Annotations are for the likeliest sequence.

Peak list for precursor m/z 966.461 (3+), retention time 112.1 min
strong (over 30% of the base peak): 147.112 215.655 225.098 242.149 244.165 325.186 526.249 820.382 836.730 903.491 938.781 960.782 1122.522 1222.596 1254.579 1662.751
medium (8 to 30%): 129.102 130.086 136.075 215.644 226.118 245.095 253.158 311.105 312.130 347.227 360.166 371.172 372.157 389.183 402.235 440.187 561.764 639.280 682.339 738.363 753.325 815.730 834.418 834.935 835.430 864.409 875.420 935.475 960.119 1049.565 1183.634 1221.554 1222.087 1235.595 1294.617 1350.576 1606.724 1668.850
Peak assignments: 147.11 = y(1) +K | 347.23 = y(3) +TV | 738.36 = y(6) +EFD | 875.42 = y(7) +H | 1662.75 = y(15) | 225.10 = b(2) +SH | 312.13 = b(3) +S | 440.19 = b(5) +GA | 639.28 = b(7) +AQ | 753.33 = b(9) +GG | 526.25 = b(12)(2+) +INA | 1122.52 = b(13) +A | 561.76 = b(13)(2+) | 1235.60 = b(14) +L | 682.34 = b(16)(2+) +GA | 129.10 = y(1)-H2O | 130.09 = y(1)-NH3 | 960.78 = precursor-NH3(3+) | 242.15 = int(ALG)
Top candidate: SHSGAAQGGINAALGANDSTELHEFDTVK
Confidence: 90%
Monoisotopic mass: 2896.3587 Da; Intensity explained: 37%

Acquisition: Metaproteogenomic study of filamentous chemosynthetic microbial biofilms at a shallow-water CO2/H2S gas vent, comparing a young biofilm (grown 4 days on glass slides) with an established filament community on rocks. One sample of each stage was analysed by label-free metaproteomics, with metagenomes used for protein identification. Recorded for this sample: organism: microbial mat metagenome (Epsilon- and Gammaproteobacteria); material: filamentous microbial biofilm; setting: shallow-water marine gas vent, about 3 m depth; extract: total protein, Laemmli buffer and urea, in-gel trypsin digest; method: label-free nanoLC-MS/MS, C18, Q Exactive HF, data-dependent acquisition. Proteolytic enzyme: trypsin.